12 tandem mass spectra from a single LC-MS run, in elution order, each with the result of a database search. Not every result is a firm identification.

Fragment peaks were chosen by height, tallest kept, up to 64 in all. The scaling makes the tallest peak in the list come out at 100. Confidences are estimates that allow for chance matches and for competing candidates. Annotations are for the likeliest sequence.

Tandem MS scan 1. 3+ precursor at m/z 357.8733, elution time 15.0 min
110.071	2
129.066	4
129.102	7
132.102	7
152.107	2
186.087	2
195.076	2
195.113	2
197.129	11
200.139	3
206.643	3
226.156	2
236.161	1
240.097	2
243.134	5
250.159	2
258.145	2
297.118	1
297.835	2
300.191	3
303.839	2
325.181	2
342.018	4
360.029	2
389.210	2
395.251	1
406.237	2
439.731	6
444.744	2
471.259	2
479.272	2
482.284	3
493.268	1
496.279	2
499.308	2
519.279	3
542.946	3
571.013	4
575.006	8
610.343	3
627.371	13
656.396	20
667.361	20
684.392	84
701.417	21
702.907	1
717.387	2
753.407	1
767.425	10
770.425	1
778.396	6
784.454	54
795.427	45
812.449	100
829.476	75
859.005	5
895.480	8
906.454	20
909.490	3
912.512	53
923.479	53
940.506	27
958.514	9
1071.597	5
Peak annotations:
b7: 812.449
b6: 684.392
a7: 784.454
b8-NH3: 923.479
a8: 912.512
b7-NH3: 795.427
b8: 940.506
b6-NH3: 667.361
a6: 656.396
b5: 627.371
y1: 132.102
precursor: 1071.597
y2-NH3: 243.134
b5-NH3: 610.343
b4-NH3: 482.284
b3²⁺: 206.643
b4²⁺: 250.159
internal QG: 186.087
b4: 499.308
b3-NH3: 395.251
Likeliest peptide: RVRSQGQQL - almost certain
Modifications: none; Theoretical neutral mass: 1070.5945 Da; Explained intensity: 66%; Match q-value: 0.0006; Precursor neutral mass: 1070.598 Da; Residues whose order the peaks leave open: R1-R3

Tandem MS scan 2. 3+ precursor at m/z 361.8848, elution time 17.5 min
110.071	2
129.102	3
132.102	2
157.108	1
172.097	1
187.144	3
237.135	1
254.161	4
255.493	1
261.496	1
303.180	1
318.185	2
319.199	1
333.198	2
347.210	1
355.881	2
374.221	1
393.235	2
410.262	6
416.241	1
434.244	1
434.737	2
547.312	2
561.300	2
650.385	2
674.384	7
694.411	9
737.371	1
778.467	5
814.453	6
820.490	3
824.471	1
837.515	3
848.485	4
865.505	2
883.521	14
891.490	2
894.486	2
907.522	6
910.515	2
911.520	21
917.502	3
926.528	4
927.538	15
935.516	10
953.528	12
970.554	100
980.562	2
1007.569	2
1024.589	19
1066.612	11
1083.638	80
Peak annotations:
precursor: 1083.638
y8: 927.538
b8-NH3: 935.516
y6: 674.384
b3: 410.262
b7-NH3: 848.485
b2: 254.161
a7: 837.515
b3-NH3: 393.235
y1: 132.102
b7: 865.505
y8-NH3: 910.515
precursor-H2O³⁺: 355.881
b6-NH3²⁺: 374.221
b2-NH3: 237.135
Likeliest peptide: RPRPTRTSL - highly likely
Modifications: none; Theoretical neutral mass: 1082.6309 Da; Explained intensity: 35%; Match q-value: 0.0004; Precursor neutral mass: 1082.633 Da; Residues whose order the peaks leave open: P4-T7

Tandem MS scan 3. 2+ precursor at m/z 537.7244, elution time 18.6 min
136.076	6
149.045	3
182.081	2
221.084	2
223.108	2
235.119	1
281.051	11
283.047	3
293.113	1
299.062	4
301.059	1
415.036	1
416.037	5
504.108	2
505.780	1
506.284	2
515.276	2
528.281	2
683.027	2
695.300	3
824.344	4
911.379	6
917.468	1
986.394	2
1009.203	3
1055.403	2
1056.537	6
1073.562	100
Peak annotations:
imm(Y): 136.076
y8: 911.379
y7: 824.344
y6: 695.300
a2: 223.108
Likeliest peptide: YSETSNMDK - highly likely
Modifications: none; Theoretical neutral mass: 1073.4335 Da; Explained intensity: 11%; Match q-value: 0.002; Precursor neutral mass: 1073.434 Da; Residues whose order the peaks leave open: T4-K9

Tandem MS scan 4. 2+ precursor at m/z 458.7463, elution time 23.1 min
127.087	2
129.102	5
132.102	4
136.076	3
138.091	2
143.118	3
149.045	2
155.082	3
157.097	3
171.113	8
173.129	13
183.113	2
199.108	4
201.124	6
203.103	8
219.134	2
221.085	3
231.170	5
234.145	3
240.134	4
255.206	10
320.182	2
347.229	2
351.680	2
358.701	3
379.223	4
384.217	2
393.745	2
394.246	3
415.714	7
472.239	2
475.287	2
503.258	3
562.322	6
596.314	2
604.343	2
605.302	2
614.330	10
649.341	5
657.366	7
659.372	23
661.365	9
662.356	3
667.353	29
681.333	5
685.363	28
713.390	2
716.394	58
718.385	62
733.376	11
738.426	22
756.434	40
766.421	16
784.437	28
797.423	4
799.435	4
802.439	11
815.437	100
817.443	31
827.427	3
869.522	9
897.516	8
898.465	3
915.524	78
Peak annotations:
y8: 815.437
y7: 718.385
y6: 661.365
a2: 171.113
y2-H2O: 201.124
b7-NH3: 681.333
b2: 199.108
y8-H2O: 797.423
y1: 132.102
y2: 219.134
y5: 604.343
Likeliest peptide: TPGGTRQSL - almost certain
Modifications: none; Theoretical neutral mass: 915.4774 Da; Explained intensity: 27%; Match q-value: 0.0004; Precursor neutral mass: 915.478 Da; Residues whose order the peaks leave open: T5-Q7
Another precursor seems to contribute: VTGPSQISK (2+), giving y2 234.145, y3 347.229, y4 475.287, y5 562.322, y6 659.372, y7 716.394, y8 817.443

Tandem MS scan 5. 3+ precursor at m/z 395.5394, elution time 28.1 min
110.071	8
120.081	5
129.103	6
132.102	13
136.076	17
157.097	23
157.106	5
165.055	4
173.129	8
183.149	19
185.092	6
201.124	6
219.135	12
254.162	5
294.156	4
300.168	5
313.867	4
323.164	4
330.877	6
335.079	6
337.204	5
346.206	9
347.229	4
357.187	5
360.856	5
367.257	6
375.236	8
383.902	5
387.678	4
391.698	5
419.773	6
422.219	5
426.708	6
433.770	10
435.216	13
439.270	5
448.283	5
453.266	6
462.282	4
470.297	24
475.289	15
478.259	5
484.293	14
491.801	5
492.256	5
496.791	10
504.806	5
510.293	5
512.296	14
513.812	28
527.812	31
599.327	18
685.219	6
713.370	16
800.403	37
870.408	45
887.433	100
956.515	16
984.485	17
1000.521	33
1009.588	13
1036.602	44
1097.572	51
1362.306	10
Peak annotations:
y8: 887.433
y10: 1097.572
y8-NH3: 870.408
y7: 800.403
y9: 1000.521
a2: 157.097
y5: 599.327
y6: 713.370
y4: 512.296
y8-H2O²⁺: 435.216
y1: 132.102
y2: 219.135
y3: 375.236
imm(H): 110.071
y2-H2O: 201.124
b2: 185.092
y6²⁺: 357.187
y7-H2O²⁺: 391.698
y5²⁺: 300.168
Likeliest peptide: SPISSNSHRSL - almost certain
Modifications: none; Theoretical neutral mass: 1183.5945 Da; Explained intensity: 49%; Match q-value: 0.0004; Precursor neutral mass: 1183.596 Da; Residues whose order the peaks leave open: none

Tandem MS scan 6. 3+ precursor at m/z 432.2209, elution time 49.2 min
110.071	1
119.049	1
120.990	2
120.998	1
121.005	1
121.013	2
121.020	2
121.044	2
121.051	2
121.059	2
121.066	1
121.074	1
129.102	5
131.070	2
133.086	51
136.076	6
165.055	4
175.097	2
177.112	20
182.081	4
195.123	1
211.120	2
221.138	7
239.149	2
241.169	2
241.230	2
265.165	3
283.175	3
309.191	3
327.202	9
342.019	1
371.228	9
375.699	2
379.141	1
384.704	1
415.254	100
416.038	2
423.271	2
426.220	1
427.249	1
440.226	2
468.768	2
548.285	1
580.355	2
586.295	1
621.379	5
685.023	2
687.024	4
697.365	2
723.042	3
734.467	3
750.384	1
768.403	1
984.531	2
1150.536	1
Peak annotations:
imm(Y): 136.076
y1: 182.081
b6: 697.365
b4: 440.226
b7-H2O²⁺: 375.699
b2-NH3: 211.120
b10-H2O²⁺: 548.285
precursor-H2O³⁺: 426.220
b7²⁺: 384.704
b7-H2O: 750.384
b7: 768.403
Likeliest peptide: ARPDEKAIMTY - highly likely
Modifications: none; Theoretical neutral mass: 1293.6387 Da; Explained intensity: 8%; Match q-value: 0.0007; Precursor neutral mass: 1293.641 Da; Residues whose order the peaks leave open: A1-D4, E5-K6, I8-T10

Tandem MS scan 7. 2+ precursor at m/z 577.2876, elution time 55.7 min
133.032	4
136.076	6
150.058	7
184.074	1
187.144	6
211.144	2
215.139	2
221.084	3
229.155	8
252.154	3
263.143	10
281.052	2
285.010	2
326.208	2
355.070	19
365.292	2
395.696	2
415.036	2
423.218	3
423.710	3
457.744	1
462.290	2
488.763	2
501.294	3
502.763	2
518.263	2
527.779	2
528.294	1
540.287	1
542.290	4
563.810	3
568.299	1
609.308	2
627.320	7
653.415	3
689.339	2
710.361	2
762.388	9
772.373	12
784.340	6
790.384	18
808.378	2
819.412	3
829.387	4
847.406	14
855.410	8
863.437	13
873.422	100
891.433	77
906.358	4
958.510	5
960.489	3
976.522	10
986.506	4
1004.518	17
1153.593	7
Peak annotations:
b9-H2O: 873.422
b9: 891.433
b8: 790.384
b10: 1004.518
a9: 863.437
b8-H2O: 772.373
a10: 976.522
y2: 263.143
a8: 762.388
b7: 627.320
y1: 150.058
imm(Y): 136.076
internal TI-CO: 187.144
b10-H2O: 986.506
b7-H2O: 609.308
b8²⁺: 395.696
b10²⁺: 502.763
internal TI: 215.139
b6: 540.287
Likeliest peptide: TPRGAGSYTIM - almost certain
Modifications: none; Theoretical neutral mass: 1152.5597 Da; Explained intensity: 69%; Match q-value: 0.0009; Precursor neutral mass: 1152.561 Da; Residues whose order the peaks leave open: T1-G6

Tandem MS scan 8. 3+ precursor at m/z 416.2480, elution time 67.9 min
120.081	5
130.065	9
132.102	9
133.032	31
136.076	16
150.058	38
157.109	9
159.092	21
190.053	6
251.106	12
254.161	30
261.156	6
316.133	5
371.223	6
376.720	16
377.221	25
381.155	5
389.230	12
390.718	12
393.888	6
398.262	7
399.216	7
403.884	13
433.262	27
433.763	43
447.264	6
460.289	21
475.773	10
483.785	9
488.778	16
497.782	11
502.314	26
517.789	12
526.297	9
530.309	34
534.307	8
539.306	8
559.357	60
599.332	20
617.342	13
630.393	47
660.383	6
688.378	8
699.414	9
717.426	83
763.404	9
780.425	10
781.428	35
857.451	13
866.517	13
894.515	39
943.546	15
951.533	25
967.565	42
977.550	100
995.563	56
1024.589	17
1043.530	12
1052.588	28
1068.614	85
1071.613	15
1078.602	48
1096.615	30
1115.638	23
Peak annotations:
y7: 717.426
y5: 559.357
y6: 630.393
b4: 530.309
b2: 254.161
a4: 502.314
b10: 1115.638
y4: 460.289
b5-H2O: 599.332
y9-NH3²⁺: 488.778
imm(Y): 136.076
b8: 943.546
b5: 617.342
a3: 389.230
y1: 132.102
y7-H2O: 699.414
b6: 688.378
b3-H2O: 399.216
a6: 660.383
Likeliest peptide: RPYLSAVRATL - almost certain
Modifications: none; Theoretical neutral mass: 1245.7194 Da; Explained intensity: 32%; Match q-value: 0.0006; Precursor neutral mass: 1245.722 Da; Residues whose order the peaks leave open: R1-P2, Y3-L4, A9-T10

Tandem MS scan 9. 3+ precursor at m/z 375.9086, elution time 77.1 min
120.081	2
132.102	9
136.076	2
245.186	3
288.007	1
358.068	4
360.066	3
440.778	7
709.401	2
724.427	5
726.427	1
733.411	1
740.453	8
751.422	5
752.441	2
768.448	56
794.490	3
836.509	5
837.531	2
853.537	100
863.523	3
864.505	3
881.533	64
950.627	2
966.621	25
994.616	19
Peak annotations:
a7: 853.537
b7: 881.533
b6: 768.448
a8: 966.621
b8: 994.616
y1: 132.102
a6: 740.453
b6-NH3: 751.422
b7-NH3: 864.505
y2: 245.186
b7-H2O: 863.523
Likeliest peptide: RNRLLDILL - more likely than not; or RPRSLTGILI - less likely
The evidence is split between these peptides.
Precursor neutral mass: 1124.704 Da

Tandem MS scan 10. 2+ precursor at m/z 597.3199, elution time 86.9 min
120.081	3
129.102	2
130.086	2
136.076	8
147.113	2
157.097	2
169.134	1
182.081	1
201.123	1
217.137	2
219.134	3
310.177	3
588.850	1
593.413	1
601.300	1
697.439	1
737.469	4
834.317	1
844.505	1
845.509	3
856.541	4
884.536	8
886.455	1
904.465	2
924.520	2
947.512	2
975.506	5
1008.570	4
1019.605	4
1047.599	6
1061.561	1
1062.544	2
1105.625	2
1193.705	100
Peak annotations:
imm(Y): 136.076
b8: 975.506
y2: 219.134
b7: 904.465
b9: 1062.544
a8: 947.512
b7-H2O: 886.455
y2-H2O: 201.123
Likeliest peptide: YPRWVTTASL - highly likely
Modifications: none; Theoretical neutral mass: 1192.6241 Da; Explained intensity: 12%; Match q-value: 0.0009; Precursor neutral mass: 1192.625 Da; Residues whose order the peaks leave open: Y1-T7
Another precursor seems to contribute: RLPLISGFYK (2+), giving y1 147.113, y2 310.177, b5 593.413, y5 601.300, b7 737.469, b8 884.536, y8 924.520, b9 1047.599

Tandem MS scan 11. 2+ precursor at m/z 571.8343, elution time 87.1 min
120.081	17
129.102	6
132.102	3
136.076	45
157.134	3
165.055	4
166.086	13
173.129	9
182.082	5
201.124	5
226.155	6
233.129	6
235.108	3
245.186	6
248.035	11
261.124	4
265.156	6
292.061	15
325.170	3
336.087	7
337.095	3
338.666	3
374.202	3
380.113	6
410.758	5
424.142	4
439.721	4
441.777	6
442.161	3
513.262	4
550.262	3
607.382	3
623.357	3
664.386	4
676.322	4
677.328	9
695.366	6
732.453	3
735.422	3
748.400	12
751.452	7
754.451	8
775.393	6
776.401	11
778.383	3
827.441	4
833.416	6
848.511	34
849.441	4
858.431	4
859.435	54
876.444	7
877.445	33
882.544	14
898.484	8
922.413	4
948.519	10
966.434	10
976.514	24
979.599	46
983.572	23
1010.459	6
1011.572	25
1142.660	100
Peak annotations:
precursor: 1142.660
y8: 979.599
imm(Y): 136.076
b8: 1011.572
a8: 983.572
imm(F): 120.081
y7: 882.544
b7: 898.484
y6: 754.451
y7²⁺: 441.777
y2: 245.186
a2: 233.129
b6: 827.441
b5: 664.386
b2: 261.124
y1: 132.102
internal PKFKYA: 735.422
y5: 607.382
Likeliest peptide: YPKFKYALL - almost certain
Modifications: none; Theoretical neutral mass: 1141.6536 Da; Explained intensity: 45%; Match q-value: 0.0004; Precursor neutral mass: 1141.654 Da; Residues whose order the peaks leave open: none

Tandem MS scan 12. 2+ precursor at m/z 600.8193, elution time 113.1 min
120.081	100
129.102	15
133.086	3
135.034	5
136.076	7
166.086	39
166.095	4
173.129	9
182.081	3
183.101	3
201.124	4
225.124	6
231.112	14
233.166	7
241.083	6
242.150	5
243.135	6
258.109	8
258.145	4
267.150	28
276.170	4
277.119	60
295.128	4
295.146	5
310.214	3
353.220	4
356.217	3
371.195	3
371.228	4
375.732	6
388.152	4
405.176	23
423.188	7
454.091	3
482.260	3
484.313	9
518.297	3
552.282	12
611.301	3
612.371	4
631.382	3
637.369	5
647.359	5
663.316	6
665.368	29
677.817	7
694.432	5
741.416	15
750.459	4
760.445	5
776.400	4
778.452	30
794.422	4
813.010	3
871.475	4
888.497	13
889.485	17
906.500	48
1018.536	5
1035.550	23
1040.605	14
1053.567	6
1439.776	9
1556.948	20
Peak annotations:
imm(F): 120.081
y2-H2O: 277.119
b7: 906.500
y1: 166.086
b6: 778.452
b5: 665.368
a2: 267.150
y3-H2O: 405.176
b8: 1035.550
b7-NH3: 889.485
b7-H2O: 888.497
b4: 552.282
internal KELI: 484.313
internal QE: 258.109
y3: 423.188
internal EL-H2O: 225.124
internal EL: 243.135
y8: 1053.567
internal IQ: 242.150
b5-H2O: 647.359
b6-H2O: 760.445
b8-NH3: 1018.536
a5: 637.369
b2: 295.146
internal KEL-H2O: 353.220
internal KE: 258.145
a6: 750.459
internal KEL: 371.228
internal FK: 276.170
y2: 295.128
internal FKEL: 518.297
internal IQE: 371.195
internal ELI: 356.217
Likeliest peptide: FFKELIQEF - almost certain
Modifications: none; Theoretical neutral mass: 1199.6227 Da; Explained intensity: 72%; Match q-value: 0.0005; Precursor neutral mass: 1199.624 Da; Residues whose order the peaks leave open: K3-E4

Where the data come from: The sample comes from Homo sapiens. Experimental condition: material: primary tumor tissue (colon); clinical group: colorectal adenocarcinoma; extract: HLA class I peptides (W6/32 immunoprecipitation). Undigested sample; no protease applied. What were the spectra measured on? Orbitrap Ascend.